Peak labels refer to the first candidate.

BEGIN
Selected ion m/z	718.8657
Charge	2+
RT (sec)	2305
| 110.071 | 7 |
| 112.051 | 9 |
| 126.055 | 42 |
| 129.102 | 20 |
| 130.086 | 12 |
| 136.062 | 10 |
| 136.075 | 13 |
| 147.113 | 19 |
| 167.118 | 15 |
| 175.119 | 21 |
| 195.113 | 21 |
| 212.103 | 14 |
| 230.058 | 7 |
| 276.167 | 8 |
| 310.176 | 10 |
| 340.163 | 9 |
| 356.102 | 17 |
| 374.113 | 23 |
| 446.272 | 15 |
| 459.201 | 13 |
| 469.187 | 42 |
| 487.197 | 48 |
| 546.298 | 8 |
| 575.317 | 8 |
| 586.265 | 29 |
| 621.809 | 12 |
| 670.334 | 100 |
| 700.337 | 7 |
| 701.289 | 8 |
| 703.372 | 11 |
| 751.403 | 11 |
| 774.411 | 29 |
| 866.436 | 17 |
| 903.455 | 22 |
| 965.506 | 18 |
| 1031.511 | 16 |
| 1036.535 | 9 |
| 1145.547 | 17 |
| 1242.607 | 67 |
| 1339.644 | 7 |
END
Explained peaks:
175.119	y1
276.167	y2
446.272	y4
575.317	y5
703.372	y6
774.411	y7
903.455	y8
1031.511	y9
1145.547	y10
1242.607	y11
621.809	y11++
670.334	y12++
195.113	b2
167.118	a2
212.103	int PN
340.163	int PNQ
Match: PPPNQEAQEAVTR
Confidence: strong
Other possibilities: none close
PTMs: none; Monoisotopic mass: 1435.7056 Da; Organism: Homo sapiens; Measured neutral mass: 1435.717 Da; Order not fixed by the main ion series: A10-V11

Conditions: Organism of origin: Homo sapiens. Experimental condition: material: cell line; strain: JHOS2. How were the ions fragmented? By HCD.